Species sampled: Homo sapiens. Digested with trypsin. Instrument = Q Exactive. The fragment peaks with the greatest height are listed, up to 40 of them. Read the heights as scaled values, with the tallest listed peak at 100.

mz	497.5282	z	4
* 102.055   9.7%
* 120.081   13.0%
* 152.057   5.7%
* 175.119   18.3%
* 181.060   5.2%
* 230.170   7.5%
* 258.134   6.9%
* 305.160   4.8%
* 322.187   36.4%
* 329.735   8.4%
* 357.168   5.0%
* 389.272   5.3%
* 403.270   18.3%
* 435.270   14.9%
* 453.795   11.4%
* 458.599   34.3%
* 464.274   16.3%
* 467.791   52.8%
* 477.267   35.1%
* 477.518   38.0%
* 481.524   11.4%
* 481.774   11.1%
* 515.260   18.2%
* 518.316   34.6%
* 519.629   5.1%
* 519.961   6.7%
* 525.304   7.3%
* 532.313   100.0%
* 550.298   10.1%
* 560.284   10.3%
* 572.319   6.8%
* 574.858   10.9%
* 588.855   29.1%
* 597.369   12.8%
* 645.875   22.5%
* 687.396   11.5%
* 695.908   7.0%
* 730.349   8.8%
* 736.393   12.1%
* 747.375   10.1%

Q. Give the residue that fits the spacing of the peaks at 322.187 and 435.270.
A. The spacing of 113.083 matches leucine or isoleucine (L/I), whose residue mass is 113.084.

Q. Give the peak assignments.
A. 175.12 -> y1 +R | 322.19 -> y2 +F | 435.27 -> y3 +L | 550.30 -> y4 +D | 329.74 -> b2^2 +[TMT6plex]-AK[TMT6plex] | 403.27 -> b3^2 +F | 467.79 -> b4^2 +E | 532.31 -> b5^2 +E | 588.86 -> b6^2 +L | 645.88 -> b7^2 +N | 305.16 -> y2-NH3 | 747.38 -> y6-CH4SO | 481.52 -> precursor-CH4SO^4 | 102.06 -> E immonium | 120.08 -> F immonium | 230.17 -> whole tag | 481.77 -> precursor-CH4SO^4 13C

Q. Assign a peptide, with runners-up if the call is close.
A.
- [TMT6plex]-AK[TMT6plex]FEELNM[Oxidation]DLFR (very high)

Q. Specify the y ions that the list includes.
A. y1, y2, y3 and y4.

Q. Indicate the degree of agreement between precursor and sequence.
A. The m/z should be 497.5235 in theory, so the error is +9.4 ppm.